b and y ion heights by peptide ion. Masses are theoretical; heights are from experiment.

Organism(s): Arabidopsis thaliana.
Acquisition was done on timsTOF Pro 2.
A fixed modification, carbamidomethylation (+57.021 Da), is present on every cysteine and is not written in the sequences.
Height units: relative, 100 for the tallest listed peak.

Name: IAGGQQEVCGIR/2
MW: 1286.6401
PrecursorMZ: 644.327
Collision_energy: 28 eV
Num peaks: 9
505.255 96 y4
555.289 93 b6
604.324 91 y5
733.366 50 y6
783.400 63 b8
861.425 11 y7
989.483 80 y8
1103.526 100 y10
1174.563 66 y11

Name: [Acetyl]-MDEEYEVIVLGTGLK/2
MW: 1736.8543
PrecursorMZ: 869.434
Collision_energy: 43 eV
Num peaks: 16
289.085 97 b2
418.128 62 b3
475.287 100 y5
547.170 80 b4
588.372 43 y6
687.440 44 y7
710.234 63 b5
800.524 58 y8
839.276 39 b6
899.592 72 y9
938.345 20 b7
1028.635 37 y10
1051.429 32 b8
1150.497 25 b9
1191.698 44 y11
1320.741 37 y12

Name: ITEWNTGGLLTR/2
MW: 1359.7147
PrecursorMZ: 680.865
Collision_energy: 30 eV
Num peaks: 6
344.182 66 b3
616.378 74 y6
717.425 100 y7
831.468 47 y8
1017.548 90 y9
1146.590 17 y10

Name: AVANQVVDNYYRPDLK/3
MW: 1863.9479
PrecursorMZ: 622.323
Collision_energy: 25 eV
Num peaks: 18
260.197 32 y2
356.193 100 b4
484.251 63 b5
534.777 11 y8^2
583.320 32 b6
592.291 62 y9^2
628.378 11 y5
641.825 49 y10^2
682.388 17 b7
691.359 64 y11^2
697.347 54 b12^2
755.388 19 y12^2
791.441 36 y6
812.410 94 y13^2
847.928 57 y14^2
1183.574 35 y9
1282.643 4 y10
1381.711 11 y11

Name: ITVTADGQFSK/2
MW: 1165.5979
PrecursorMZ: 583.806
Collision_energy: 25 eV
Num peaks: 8
381.213 73 y3
566.293 63 y5
658.341 29 b7
681.320 59 y6
752.357 89 y7
853.405 100 y8
952.473 52 y9
1053.521 43 y10